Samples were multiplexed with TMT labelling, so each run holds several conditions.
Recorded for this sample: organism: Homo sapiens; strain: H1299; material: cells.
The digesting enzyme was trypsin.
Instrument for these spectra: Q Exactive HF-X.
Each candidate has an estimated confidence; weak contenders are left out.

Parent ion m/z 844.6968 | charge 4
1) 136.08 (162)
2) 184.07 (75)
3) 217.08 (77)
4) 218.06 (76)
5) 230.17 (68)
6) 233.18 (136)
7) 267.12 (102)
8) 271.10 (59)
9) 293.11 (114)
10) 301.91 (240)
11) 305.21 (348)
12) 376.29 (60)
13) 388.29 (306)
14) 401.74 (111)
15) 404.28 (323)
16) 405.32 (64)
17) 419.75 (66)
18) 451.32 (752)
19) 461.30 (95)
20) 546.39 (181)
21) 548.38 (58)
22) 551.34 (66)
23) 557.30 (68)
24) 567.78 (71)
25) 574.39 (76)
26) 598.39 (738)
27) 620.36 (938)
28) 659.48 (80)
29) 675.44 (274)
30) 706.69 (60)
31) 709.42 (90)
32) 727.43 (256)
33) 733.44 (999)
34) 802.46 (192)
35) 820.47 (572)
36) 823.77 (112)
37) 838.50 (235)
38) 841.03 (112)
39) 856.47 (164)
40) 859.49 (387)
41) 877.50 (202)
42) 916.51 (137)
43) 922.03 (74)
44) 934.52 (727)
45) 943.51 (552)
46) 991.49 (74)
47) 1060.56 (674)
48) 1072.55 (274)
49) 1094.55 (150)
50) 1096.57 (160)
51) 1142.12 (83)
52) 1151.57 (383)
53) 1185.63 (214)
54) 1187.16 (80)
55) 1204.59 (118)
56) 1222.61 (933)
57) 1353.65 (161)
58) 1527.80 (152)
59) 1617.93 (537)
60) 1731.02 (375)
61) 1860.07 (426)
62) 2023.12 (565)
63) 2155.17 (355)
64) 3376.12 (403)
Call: [+304.2071]-VTDISGGC[+57.0215]GAMYEIK[+304.2071]IESEEFK[+304.2071]
Assignment confidence: high, 99%
Calculated mass: 3374.7560 Da
Explained intensity: 77%
Neutral mass: 3374.758 Da
Order taken from the database: T2-D3
Fragment ions: 136.08: Imm-Y | 217.08: int TD | 218.06: int GC[+57.0215] | 293.11: int YE | 305.21: tag ion | 376.29: a1 | 404.28: b1 | 451.32: y1 | 546.39: int IK[+304.2071] | 598.39: y2 | 620.36: b3 | 659.48: int IK[+304.2071]I | 675.44: int EIK[+304.2071] | 709.42: y3-18 | 727.43: y3 | 733.44: b4 | 802.46: b5-18 | 820.47: b5 | 838.50: int YEIK[+304.2071] | 856.47: y4 | 859.49: b6-18 | 877.50: b6 | 916.51: b7-18 | 934.52: b7 | 943.51: y5 | 991.49: y21^3 | 1072.55: y6 | 1094.55: b8 | 1151.57: b9 | 1185.63: y7 | 1204.59: b10-18 | 1222.61: b10 | 1353.65: b11 | 1617.93: y8 | 1731.02: y9 | 1860.07: y10 | 2023.12: y11